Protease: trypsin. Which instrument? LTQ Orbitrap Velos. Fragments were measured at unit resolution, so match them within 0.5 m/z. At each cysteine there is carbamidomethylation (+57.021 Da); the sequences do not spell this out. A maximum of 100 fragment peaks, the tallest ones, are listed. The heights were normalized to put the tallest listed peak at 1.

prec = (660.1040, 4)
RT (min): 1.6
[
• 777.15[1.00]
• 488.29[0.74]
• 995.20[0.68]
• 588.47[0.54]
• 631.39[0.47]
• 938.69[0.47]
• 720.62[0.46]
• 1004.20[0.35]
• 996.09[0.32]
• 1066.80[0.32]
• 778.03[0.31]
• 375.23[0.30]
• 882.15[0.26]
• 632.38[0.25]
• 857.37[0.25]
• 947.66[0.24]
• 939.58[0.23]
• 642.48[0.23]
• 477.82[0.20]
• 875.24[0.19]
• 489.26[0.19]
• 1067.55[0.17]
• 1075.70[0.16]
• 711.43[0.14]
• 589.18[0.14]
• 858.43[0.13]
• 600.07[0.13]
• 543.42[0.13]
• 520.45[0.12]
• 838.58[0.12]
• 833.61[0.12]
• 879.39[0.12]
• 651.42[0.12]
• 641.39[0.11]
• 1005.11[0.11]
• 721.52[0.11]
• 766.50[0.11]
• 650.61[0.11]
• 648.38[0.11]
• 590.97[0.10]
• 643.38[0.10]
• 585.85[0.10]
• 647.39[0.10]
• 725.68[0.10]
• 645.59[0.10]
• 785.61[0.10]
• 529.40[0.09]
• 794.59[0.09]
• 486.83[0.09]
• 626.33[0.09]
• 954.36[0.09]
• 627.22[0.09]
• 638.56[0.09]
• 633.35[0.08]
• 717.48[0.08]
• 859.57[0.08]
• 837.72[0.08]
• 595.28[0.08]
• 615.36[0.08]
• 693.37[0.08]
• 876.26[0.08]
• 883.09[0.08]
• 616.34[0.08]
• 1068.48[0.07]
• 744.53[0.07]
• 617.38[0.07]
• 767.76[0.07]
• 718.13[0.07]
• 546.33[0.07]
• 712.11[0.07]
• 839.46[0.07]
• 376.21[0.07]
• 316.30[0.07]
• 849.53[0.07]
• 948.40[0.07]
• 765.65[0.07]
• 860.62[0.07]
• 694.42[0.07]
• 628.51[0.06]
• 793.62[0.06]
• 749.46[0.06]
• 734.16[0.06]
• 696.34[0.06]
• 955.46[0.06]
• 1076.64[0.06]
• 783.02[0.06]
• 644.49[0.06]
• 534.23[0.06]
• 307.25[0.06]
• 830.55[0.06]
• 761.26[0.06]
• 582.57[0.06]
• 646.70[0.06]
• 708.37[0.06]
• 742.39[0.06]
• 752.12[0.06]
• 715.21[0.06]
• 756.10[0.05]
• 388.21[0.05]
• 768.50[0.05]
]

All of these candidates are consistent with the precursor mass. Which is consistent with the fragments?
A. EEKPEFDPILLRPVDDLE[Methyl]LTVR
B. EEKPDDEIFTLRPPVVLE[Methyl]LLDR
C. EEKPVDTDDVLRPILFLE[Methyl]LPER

Best fit: A
The b and y ion matches total 27 for A, 11 for B and 4 for C.

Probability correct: 0.90
Peak labels:
- 375.23: y3+ +TVR
- 488.29: y4+ +L
- 631.39: y5+ +E[Methyl]
- 744.53: y6+ +L
- 585.85: y10++
- 720.62: y12++ +LR
- 777.15: y13++ +L
- 833.61: y14++ +I
- 882.15: y15++ +P
- 588.47: y15+++
- 875.24: b7+
- 486.83: b8++ +P
- 543.42: b9++ +I
- 600.07: b10++ +L
- 947.66: b16++
- 1004.20: b17++ +L
- 1075.70: b18++ +E[Methyl]
- 595.28: b5-H2O+
- 742.39: b6-H2O+
- 857.37: b7-H2O+
- 954.36: b8-H2O+
- 938.69: b16-H2O++
- 995.20: b17-H2O++
- 1066.80: b18-H2O++
- 376.21: y3+ isotope
- 489.26: y4+ isotope
- 632.38: y5+ isotope
- 858.43: b7-H2O+ isotope
- 876.26: b7+ isotope